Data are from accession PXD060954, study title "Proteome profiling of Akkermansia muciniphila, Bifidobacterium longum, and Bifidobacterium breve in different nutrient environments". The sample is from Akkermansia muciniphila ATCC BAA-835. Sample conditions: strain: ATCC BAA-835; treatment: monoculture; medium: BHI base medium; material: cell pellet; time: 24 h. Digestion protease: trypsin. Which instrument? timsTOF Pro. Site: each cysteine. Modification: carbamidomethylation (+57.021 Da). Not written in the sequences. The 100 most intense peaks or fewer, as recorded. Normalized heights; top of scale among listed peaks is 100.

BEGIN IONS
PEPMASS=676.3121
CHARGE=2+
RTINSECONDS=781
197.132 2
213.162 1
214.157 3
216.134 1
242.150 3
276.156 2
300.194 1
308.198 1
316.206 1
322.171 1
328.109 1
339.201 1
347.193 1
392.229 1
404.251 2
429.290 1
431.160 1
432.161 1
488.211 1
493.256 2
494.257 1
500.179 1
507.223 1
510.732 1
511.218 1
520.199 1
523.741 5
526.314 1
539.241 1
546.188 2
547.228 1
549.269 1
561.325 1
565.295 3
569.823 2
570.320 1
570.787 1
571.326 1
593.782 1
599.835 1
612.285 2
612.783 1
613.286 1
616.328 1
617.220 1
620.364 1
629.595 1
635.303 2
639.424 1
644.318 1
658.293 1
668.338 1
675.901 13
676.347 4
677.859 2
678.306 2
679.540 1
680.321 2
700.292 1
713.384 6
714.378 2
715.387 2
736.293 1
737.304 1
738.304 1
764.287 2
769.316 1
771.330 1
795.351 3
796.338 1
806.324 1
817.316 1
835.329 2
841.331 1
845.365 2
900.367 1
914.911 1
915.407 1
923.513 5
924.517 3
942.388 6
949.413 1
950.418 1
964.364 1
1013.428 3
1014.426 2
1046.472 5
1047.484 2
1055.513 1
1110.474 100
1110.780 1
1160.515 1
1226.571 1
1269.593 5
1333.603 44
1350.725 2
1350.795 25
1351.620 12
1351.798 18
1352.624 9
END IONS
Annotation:
214.157 → a2
242.150 → b2
276.156 → y2
322.171 → b3-NH3
339.201 → b3
347.193 → y3
392.229 → b4-H2O
431.160 → internal PAM[+15.9949]D
432.161 → internal PAM[+15.9949]D iso1
507.223 → y9++
546.188 → internal PAM[+15.9949]DD
547.228 → y10-NH3++
565.295 → y5
612.285 → y11++
612.783 → y11++ iso1
613.286 → y11++ iso2
617.220 → internal PAM[+15.9949]DDA
644.318 → parent-CH4SO++
680.321 → y6
769.316 → b7-H2O
795.351 → y7
841.331 → b8-NH3
942.388 → y8
1013.428 → y9
1014.426 → y9 iso1
1110.474 → y10
1351.620 → parent
1352.624 → parent iso1
Ranking: {"QLPAM[+15.9949]DDAFAEK": "99%"}
Monoisotopic mass: 1350.6126 Da
Mass error: -2.2 ppm
Intensity explained: 46%
Observed mass: 1350.610 Da
Probable second peptide in the scan: LVSKPLPPDLGSK, 2+, precursor 675.90. Ions: b3 300.194, y4 404.251, y6 616.328, y7 713.384